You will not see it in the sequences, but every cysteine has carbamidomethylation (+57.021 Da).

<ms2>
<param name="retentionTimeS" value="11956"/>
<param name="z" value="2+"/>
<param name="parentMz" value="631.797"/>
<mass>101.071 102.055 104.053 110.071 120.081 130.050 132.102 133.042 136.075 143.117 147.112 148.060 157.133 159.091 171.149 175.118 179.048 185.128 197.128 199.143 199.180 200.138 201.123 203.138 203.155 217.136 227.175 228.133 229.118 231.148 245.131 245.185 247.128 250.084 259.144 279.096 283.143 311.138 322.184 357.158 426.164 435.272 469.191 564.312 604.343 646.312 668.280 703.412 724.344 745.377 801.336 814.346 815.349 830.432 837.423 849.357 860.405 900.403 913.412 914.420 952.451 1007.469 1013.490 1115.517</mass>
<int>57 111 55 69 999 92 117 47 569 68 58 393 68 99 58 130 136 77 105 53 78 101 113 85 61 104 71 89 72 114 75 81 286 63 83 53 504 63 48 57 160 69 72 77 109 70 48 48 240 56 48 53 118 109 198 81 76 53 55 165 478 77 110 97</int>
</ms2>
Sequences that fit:
- FYDLCELFR, probability 99%
PTMs: only the fixed ones; Molecular formula: C59H83N13O16S; Monoisotopic mass: 1261.5801 Da; Matched intensity: 49%; Bonds covered: 8 of 8; Protein: Serine/threonine-protein phosphatase 6 catalytic subunit (PPP6C, O00743)
Marked peaks: 102.055 [immonium E]; 120.081 [immonium F]; 133.042 [immonium C(cam)]; 136.075 [immonium Y]; 175.118 [y1]; 201.123 [int. DL-CO]; 229.118 [int. DL]; 279.096 [int. YD]; 283.143 [a2]; 311.138 [b2]; 322.184 [y2]; 426.164 [b3]; 435.272 [y3]; 564.312 [y4]; 724.344 [y5]; 837.423 [y6]; 952.451 [y7]; 1115.517 [y8]

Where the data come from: Organism: Homo sapiens. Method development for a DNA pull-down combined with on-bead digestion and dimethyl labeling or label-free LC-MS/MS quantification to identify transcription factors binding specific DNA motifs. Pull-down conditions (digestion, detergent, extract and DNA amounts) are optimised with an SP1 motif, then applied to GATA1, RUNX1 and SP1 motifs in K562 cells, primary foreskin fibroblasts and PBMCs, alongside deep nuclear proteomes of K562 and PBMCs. Conditions of this sample: strain: K562; treatment: none (nuclear proteome); extract: nuclear extract, FASP digest; method: label-free, UPS2 spike-in. Tandem mass spectra were obtained by HCD.